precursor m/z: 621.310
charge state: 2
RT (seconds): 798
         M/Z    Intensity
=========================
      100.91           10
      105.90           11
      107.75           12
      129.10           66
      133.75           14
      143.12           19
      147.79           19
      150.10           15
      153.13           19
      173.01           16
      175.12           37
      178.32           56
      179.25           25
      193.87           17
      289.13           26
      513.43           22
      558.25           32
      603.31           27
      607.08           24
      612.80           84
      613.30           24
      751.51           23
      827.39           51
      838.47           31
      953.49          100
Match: C(cam)KDC(cam)YLVKR
Probability: 0.90
Chemical formula: C52H88N16O15S2
Explained intensity: 36%
Backbone bonds with an ion: 3 of 8
Source protein: Large ribosomal subunit protein bL36m (MRPL36, Q9P0J6)
Position in protein: 76-84
Measured neutral mass: 1240.605 Da
Annotated peaks: 175.12 = y1, 289.13 = b2, 612.80 = parent-NH3^2, 838.47 = y6, 953.49 = y7

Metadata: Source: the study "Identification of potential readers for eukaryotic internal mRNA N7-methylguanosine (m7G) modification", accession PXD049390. Species sampled: Homo sapiens. Sample conditions: strain: HepG2; material: cell lysate; extract: biotinylated RNA probe streptavidin pull-down; fraction: gel band 09. Protease used: trypsin. Data acquired on Orbitrap Fusion Lumos.